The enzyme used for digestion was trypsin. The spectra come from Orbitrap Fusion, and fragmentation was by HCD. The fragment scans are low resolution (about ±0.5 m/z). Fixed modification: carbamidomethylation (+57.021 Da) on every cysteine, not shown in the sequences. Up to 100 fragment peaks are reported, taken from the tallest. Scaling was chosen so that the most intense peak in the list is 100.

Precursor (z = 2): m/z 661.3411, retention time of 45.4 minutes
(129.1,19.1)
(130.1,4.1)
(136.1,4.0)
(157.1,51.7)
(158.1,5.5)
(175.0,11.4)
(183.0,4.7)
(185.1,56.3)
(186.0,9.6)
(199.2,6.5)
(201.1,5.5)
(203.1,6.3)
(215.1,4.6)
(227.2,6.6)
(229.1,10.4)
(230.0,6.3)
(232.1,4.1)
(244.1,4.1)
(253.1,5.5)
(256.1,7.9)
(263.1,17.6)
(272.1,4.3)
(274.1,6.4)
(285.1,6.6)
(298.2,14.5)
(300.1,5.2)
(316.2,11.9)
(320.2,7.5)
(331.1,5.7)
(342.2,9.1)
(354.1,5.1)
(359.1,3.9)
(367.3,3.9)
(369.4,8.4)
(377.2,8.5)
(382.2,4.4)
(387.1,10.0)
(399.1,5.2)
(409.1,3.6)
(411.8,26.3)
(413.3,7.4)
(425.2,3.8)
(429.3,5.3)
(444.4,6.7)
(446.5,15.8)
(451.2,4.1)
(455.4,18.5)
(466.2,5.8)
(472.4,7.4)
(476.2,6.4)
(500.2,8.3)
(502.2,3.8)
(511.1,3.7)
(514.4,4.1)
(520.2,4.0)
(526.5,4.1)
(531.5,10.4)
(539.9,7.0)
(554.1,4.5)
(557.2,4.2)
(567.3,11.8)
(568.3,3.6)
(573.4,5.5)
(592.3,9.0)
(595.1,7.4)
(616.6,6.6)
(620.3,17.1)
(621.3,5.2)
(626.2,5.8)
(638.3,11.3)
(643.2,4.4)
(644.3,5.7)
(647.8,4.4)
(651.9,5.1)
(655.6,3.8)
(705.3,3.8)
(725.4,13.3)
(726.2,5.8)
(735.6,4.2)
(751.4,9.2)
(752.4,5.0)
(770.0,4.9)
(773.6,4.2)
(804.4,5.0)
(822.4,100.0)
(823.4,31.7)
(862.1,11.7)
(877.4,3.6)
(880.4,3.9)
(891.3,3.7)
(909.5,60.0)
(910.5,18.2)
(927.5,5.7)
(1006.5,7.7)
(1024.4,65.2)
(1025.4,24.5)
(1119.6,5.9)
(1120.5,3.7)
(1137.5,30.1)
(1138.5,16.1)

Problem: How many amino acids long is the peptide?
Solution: Residues: 13.

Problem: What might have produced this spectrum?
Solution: ALLDSPSATGAYR (99%)

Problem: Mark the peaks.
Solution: y8+ 822.4, y10+ 1024.4, y9+ 909.5, b2+ 185.1, a2+ or y1-H2O+ 157.1, y8+ isotope 823.4, y11+ 1137.5, y8++ 411.8, y10+ isotope 1025.4, y9++ 455.4, y9+ isotope 910.5, y6-H2O+ 620.3, y11+ isotope 1138.5, y9-H2O++ 446.5, b3+ 298.2, y7+ 725.4, y5+ 567.3, y1+ 175.0, y6+ 638.3, b5+ 500.2, y10-H2O+ 1006.5, b4+ 413.3, y4+ 466.2, y7+ isotope 726.2, y8-H2O+ 804.4, immonium Y 136.1, y9-H2O+ 891.3, y5+ isotope 568.3

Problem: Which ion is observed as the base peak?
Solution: The ion at m/z 822.4 is y8+, corresponding to the last 8 residues (PSATGAYR), charge 1+.

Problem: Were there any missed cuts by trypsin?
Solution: None.